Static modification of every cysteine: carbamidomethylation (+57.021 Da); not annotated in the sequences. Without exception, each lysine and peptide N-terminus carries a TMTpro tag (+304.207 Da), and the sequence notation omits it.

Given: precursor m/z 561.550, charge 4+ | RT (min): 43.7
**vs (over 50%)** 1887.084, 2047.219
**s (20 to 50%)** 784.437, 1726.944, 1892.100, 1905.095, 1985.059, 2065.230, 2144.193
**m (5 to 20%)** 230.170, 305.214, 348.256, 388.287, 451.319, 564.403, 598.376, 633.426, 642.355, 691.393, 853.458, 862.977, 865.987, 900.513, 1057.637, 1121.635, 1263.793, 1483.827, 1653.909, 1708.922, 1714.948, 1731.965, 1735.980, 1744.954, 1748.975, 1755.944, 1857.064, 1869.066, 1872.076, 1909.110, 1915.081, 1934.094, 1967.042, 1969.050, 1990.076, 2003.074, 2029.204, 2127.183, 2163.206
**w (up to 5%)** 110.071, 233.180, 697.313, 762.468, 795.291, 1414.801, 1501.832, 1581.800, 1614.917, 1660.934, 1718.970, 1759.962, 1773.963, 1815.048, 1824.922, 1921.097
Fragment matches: 451.319: y1 +K, 564.403: y2 +L, 598.376: b2 +HR, 784.437: b4 +AD, 633.426: y3-H3PO4, 762.468: y4-H3PO4, 853.458: b5-H3PO4, 1414.801: b7-H3PO4, 1581.800: b8-H3PO4, 110.071: H immonium, 305.214: tag ion
Best candidate: HRADS[Phospho]KES[Phospho]LK [0.90]
Modifications: phosphorylation on S5 and phosphorylation on S8
Theoretical neutral mass: 2242.1694 Da
Explained intensity: 12%
Cleavages seen: 4 of 9
Neutral mass: 2242.171 Da

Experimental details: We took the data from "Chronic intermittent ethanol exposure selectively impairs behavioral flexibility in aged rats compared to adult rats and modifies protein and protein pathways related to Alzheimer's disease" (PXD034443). Sample origin: Rattus norvegicus. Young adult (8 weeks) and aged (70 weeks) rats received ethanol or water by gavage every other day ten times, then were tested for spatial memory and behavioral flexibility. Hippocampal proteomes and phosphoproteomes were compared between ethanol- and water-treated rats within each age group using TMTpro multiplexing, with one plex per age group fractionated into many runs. Conditions of this sample: material: hippocampus; time: aged (70 weeks old at start); extract: phosphopeptide enrichment; tmt mix: ethanol gavage and water gavage rats; fraction: 11. Proteolysis: trypsin. Analysis was carried out on Q Exactive HF.